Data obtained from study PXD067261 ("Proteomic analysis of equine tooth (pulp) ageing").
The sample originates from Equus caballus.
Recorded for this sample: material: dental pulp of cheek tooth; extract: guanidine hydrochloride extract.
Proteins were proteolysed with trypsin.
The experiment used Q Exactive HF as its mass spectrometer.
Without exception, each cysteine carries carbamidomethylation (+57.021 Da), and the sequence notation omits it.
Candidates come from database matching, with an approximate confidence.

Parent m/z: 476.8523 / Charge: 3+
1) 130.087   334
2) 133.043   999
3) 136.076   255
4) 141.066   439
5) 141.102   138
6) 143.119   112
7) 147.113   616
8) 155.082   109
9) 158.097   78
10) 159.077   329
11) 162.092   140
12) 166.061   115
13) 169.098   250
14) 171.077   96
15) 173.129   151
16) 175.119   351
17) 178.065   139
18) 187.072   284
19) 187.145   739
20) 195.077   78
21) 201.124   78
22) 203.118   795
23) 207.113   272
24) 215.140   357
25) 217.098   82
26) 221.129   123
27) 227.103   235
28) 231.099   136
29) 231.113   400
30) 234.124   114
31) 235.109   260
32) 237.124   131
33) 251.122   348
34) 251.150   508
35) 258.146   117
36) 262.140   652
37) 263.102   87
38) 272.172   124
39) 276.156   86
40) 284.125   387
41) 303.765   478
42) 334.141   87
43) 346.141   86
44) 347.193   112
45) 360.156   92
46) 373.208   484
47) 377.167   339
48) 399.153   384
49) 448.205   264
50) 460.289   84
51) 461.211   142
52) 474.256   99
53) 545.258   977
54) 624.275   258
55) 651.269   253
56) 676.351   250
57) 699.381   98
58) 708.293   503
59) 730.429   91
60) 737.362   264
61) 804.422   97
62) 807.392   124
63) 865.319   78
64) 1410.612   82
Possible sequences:
- ADFTECCPADDK	secure, 99%
PTMs: only the fixed ones
Molecular formula: C57H85N15O24S2
Monoisotopic mass: 1427.5333 Da
Share of listed intensity explained: 34%
Species: Equus caballus
Neutral mass: 1427.535 Da
Stretches of unproven order: A1-D2, T4-E5
Fragment annotation: 147.113 = y1; 262.140 = y2; 377.167 = y3; 448.205 = y4; 545.258 = y5; 865.319 = y7; 187.072 = b2; 334.141 = b3; 130.087 = y1-NH3; 159.077 = a2; 284.125 = internal-PAD; 399.153 = internal-PADD; 133.043 = Imm-C(cam)